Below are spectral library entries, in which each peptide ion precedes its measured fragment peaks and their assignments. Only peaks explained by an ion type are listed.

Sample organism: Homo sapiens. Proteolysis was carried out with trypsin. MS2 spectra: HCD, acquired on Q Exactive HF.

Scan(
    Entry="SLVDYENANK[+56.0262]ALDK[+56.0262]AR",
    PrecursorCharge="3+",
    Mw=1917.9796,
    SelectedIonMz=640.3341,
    MZ=[136.076,158.094,173.129,175.120,186.088,187.108,201.124,215.104,228.171,246.157,251.103,256.166,265.120,279.098,293.115,299.172,300.192,329.699,369.251,370.210,378.166,407.155,408.142,413.248,415.218,430.278,457.278,507.210,522.185,528.286,545.305,578.277,658.389,729.427,875.381,913.554,1006.445,1010.572,1027.590,1081.597,1098.628,1190.574,1195.648,1212.679,1324.700,1341.711],
    ab=[16,4,100,15,4,2,56,4,4,14,12,3,3,6,5,6,6,3,5,5,3,4,4,3,7,35,2,3,4,2,56,4,74,92,4,20,4,7,22,3,11,2,4,11,2,3],
    ann=["imm. Y","y1-NH3","a2","y1","internal NA","internal VD-CO","b2","internal VD","internal K[+56.0262]A-CO","y2","internal DY-CO","internal K[+56.0262]A","internal YE-CO","internal DY","internal YE","internal NK[+56.0262]","b3","y5²⁺","internal K[+56.0262]AL","internal ANK[+56.0262]","internal VDY","internal YEN","internal DYE","y3-NH3","b4","y3","y7²⁺","internal VDYE","internal DYEN","y4-NH3","y4","b5","y5","y6","b8-NH3","y7","b9","y8-NH3","y8","y9-NH3","y9","b10","y10-NH3","y10","y11-NH3","y11"]
)
Estimated confidence: 90%

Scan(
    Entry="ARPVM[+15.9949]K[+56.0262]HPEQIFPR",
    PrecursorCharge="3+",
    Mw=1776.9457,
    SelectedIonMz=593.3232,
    MZ=[175.119,211.119,228.146,255.147,272.170,355.161,419.239,434.743,435.229,443.742,446.744,503.268,512.278,532.328,559.796,571.292,571.990,587.323,623.823,643.363,660.381,677.860,680.373,680.869,691.422,727.430,743.912,755.432,771.422,775.915,789.425,828.485,864.486,869.457,886.478,892.482,1023.542],
    ab=[42,21,14,8,13,8,12,4,8,43,12,4,6,13,6,11,88,11,9,5,30,4,4,5,18,6,12,13,3,5,19,31,5,4,100,24,9],
    ann=["y1","b2-NH3","b2","y2-NH3","y2","internal PEQ","y3","y7-H2O²⁺","y7-NH3²⁺","y7²⁺","b7²⁺","y8-H2O²⁺","y8²⁺","y4","b9²⁺","b5","precursor-CH4SO³⁺","precursor-H2O³⁺","b10²⁺","y5-NH3","y5","y10²⁺","b11²⁺","b11²⁺ isotope","b6-CH4SO","a6","y12-CH4SO²⁺","b6","y6-H2O","y12²⁺","y6","b7-CH4SO","a7","y7-NH3","y7","b7","y8"]
)
Estimated confidence: 90%

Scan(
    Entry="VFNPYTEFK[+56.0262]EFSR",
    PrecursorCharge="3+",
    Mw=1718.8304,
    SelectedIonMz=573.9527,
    MZ=[120.081,136.076,175.120,219.150,245.125,247.145,261.124,262.119,262.151,314.170,344.162,353.184,361.187,361.694,362.174,375.167,409.220,435.232,491.214,520.251,538.264,671.335,671.833,704.350,722.383,822.407,869.457,980.476,1099.545,1262.608],
    ab=[100,55,33,49,7,29,11,12,19,5,14,6,12,12,6,8,41,7,7,9,92,10,10,6,72,4,35,8,34,16],
    ann=["imm. F","imm. Y","y1","a2","y2-NH3","b2","y4-NH3²⁺","internal FN","y2","internal K[+56.0262]E","b3-NH3","y5-NH3²⁺","b3","y5²⁺","internal PYT","internal NPY","y3","y6²⁺","internal PYTE","y4-H2O","y4","y10-H2O²⁺","y10-H2O²⁺ isotope","b6-H2O","y5","internal PYTEFK[+56.0262]","y6","y7-H2O","y8","y9"]
)
Estimated confidence: 90%

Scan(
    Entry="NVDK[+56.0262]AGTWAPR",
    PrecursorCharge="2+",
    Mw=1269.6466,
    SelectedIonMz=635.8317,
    MZ=[112.088,169.098,175.119,186.124,214.119,228.172,255.145,256.165,272.172,300.156,326.185,329.147,343.209,371.194,428.213,513.272,529.290,584.304,630.337,669.351,687.359,724.361,758.397,942.518,1039.534,1057.545],
    ab=[4,12,23,100,31,4,8,5,32,17,3,7,25,9,3,8,18,6,12,5,84,3,78,34,6,91],
    ann=["imm. R-NH3","internal AP","y1","a2","b2","internal K[+56.0262]A-CO","y2-NH3","internal K[+56.0262]A","y2","internal DK[+56.0262]","y3-NH3","b3","y3","internal DK[+56.0262]A","internal DK[+56.0262]AG","b4","y4","b5","y5","y6-H2O","y6","b7-H2O","y7","y8","y9-H2O","y9"]
)
Estimated confidence: 90%